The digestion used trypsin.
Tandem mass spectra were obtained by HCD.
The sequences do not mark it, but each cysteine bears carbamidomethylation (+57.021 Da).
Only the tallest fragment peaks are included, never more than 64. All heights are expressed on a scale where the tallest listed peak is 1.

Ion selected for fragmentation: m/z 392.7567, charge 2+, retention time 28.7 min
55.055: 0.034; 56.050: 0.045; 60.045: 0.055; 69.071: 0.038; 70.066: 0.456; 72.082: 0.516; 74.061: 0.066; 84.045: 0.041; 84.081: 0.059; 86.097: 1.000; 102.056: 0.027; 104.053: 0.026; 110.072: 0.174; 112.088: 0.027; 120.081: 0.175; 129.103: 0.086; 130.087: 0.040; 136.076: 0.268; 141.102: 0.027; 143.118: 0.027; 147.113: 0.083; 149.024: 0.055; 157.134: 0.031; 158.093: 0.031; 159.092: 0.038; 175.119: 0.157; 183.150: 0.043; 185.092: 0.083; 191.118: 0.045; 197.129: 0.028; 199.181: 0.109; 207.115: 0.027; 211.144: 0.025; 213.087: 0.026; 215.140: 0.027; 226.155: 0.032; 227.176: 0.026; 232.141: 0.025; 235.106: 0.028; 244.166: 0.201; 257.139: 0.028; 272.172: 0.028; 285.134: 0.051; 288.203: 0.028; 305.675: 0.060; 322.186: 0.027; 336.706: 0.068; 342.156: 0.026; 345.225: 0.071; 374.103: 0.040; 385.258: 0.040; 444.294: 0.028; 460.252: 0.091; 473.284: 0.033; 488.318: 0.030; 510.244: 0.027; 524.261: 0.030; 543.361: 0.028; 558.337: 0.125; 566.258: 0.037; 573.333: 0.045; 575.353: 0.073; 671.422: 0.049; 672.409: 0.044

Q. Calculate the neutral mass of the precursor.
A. 783.499 Da, found by subtracting 1.00728 from the m/z and multiplying the difference by 2.

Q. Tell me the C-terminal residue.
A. Arginine, symbol R.

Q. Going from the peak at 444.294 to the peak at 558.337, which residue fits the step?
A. The gap comes to 114.043. The residue that fits is asparagine (N), residue mass 114.043.

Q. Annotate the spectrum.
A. 72.082 immonium V | 86.097 immonium L/I | 112.088 immonium R-NH3 | 158.093 y1-NH3 | 175.119 y1 | 199.181 a2 | 227.176 b2 | 288.203 y2 | 444.294 y4 | 558.337 y5 | 671.422 y6

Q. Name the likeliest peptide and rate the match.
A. ILNGVIR
Certainty: high

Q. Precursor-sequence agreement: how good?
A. m/z calculated: 392.7556. Resulting error: +2.8 ppm.

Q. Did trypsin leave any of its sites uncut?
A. It has none.

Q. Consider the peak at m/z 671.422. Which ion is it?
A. m/z 671.422 corresponds to y6, i.e. the last 6 residues (LNGVIR), charge 1+.